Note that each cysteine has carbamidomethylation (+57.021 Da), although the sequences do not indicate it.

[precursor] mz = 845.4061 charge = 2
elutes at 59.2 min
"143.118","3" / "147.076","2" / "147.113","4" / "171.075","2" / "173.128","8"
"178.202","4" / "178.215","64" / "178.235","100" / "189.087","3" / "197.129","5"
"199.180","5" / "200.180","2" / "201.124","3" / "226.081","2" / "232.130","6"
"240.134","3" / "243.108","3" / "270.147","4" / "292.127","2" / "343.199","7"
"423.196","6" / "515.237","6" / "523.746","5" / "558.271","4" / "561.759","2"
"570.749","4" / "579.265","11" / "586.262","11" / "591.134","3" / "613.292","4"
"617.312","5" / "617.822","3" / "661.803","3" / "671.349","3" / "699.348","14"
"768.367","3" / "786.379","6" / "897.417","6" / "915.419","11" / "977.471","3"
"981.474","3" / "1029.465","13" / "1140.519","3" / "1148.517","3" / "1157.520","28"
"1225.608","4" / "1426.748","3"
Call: AVDHYLSENQISTVN - firm, 99%
Modified residues: none | Monoisotopic mass: 1688.8006 Da | Mass error: -1.7 ppm | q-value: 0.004 | Termini: one end was not made by the enzyme | Order taken from the database: A1-H4, I11-T13, V14-N15
Interpreted peaks: {"b10+": 1157.520, "b6+": 699.348, "b9+": 1029.465, "b5+": 586.262, "b8+": 915.419, "b10++": 579.265, "y2+": 232.130, "b8-H2O+": 897.417, "b4+": 423.196, "b9++": 515.237, "b7+": 786.379, "a5+": 558.271, "b10-NH3++": 570.749, "a2+": 143.118, "b7-H2O+": 768.367, "a6+": 671.349}

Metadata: The sample was sourced from Arabidopsis thaliana. Recorded for this sample: strain: Col-0; method: IP-MS, 140 min gradient, Orbitrap. Digestion was done with trypsin. The technique used to fragment the peptides was HCD.